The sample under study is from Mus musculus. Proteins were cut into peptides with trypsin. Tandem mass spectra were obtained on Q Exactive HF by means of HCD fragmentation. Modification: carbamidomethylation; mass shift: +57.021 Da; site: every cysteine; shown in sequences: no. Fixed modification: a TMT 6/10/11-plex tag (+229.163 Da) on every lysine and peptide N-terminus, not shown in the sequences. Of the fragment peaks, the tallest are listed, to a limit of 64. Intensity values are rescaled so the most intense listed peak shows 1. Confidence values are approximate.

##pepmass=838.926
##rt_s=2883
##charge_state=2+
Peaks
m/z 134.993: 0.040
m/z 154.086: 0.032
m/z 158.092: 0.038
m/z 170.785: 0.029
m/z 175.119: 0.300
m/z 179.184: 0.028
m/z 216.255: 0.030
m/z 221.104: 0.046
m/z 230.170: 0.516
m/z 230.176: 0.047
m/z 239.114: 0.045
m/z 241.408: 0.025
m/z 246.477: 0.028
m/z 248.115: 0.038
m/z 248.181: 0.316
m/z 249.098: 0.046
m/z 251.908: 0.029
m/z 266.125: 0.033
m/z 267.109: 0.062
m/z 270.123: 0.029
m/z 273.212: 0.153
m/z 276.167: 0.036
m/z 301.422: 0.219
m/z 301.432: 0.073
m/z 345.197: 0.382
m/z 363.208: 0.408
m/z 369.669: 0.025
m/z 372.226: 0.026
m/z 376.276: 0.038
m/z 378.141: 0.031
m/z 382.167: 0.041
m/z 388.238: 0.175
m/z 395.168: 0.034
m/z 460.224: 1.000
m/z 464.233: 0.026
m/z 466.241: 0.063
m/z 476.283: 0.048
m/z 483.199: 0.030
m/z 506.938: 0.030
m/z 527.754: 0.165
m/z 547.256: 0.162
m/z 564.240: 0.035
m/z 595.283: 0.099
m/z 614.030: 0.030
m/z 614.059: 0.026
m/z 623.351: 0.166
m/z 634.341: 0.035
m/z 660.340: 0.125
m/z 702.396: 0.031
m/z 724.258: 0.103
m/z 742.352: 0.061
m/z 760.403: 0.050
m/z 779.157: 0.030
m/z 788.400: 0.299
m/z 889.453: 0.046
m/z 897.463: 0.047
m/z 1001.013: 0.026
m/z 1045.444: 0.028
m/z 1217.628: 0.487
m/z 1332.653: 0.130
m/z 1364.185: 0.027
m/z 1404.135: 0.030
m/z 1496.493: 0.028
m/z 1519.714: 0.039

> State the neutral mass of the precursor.
By the relation M = (m/z − 1.00728) × 2, M is 1675.837 Da.

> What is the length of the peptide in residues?
12 residues in total.

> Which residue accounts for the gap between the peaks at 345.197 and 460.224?
Taking the difference yields 115.027, in agreement with asparagine (N) with deamidation, residue mass 115.027.

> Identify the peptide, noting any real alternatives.
- DN[Deamidated]SIQHEFSLTR (confidence 99%)

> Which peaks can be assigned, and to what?
y1-NH3+ 158.092, y1+ 175.119, intact tag 230.170, int. HE-CO 239.114, int. HE-H2O 249.098, int. QH 266.125, int. HE 267.109, y2+ 276.167, b1+ 345.197, y3-NH3+ 372.226, int. QHE 395.168, b2+ 460.224, int. SIQH 466.241, y4+ 476.283, b7++ 527.754, b3+ 547.256, y5+ 623.351, b4+ 660.340, a5+ 760.403, b5+ 788.400, y7+ 889.453, y10+ 1217.628, y11+ 1332.653

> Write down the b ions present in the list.
b1, b2, b3, b4, b5 and b7.

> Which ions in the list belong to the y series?
y1, y2, y4, y5, y7, y10 and y11.

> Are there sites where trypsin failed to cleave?
No missed sites.

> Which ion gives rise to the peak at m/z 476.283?
The ion at m/z 476.283 is y4+, corresponding to the last 4 residues (SLTR), charge 1+.